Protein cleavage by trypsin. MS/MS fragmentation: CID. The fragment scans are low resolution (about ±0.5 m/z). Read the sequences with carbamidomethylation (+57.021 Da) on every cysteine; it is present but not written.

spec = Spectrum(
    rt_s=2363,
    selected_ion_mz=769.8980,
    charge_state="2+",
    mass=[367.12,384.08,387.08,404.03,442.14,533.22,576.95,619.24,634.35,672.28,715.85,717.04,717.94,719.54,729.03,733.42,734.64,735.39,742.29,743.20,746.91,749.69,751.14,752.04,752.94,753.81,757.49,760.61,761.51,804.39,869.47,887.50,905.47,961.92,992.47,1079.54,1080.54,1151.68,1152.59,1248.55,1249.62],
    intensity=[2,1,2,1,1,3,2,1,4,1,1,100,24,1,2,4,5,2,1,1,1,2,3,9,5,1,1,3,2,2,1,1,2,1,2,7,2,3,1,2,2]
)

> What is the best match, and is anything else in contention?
{"ATSSISSTAVTGEISK": "very strong"}

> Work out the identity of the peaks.
533.22 y5; 733.42 y7; 804.39 y8; 992.47 y10; 1079.54 y11; 734.64 y15^2+; 1080.54 y11 isotope